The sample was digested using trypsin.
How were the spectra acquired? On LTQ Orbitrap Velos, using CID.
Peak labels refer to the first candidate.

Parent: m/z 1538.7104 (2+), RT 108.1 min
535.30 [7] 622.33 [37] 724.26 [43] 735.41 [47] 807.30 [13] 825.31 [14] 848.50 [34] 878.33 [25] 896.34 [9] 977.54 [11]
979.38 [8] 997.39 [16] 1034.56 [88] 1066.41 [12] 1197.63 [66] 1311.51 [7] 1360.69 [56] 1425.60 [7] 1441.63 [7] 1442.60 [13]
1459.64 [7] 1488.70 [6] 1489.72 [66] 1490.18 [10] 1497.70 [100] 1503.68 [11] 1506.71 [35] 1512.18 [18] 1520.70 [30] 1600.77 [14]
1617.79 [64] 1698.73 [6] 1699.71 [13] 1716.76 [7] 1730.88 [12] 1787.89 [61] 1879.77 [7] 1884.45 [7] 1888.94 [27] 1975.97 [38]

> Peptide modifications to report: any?
Reportable modification: yes; oxidation on M2.

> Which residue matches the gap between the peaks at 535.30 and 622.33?
Difference 87.03, in line with serine (S) (residue mass 87.03).

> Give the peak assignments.
535.30: y4 | 622.33: y5 | 724.26: b6-NH3 | 735.41: y6 | 825.31: b7-NH3 | 848.50: y7 | 896.34: b8-NH3 | 977.54: y8 | 997.39: b9-NH3 | 1034.56: y9 | 1197.63: y10 | 1360.69: y11 | 1441.63: b14-H2O | 1442.60: b14-NH3 | 1459.64: b14 | 1489.72: y12 | 1506.71: precursor-CH4SO(2+) | 1600.77: y13-NH3 | 1617.79: y13 | 1698.73: b16-H2O | 1699.71: b16-NH3 | 1730.88: y14 | 1787.89: y15 | 1888.94: y16 | 1975.97: y17

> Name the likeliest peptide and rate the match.
#1 QM[Oxidation]STNYTATSSTGLQEYYGEILSNVFR (confidence 0.99)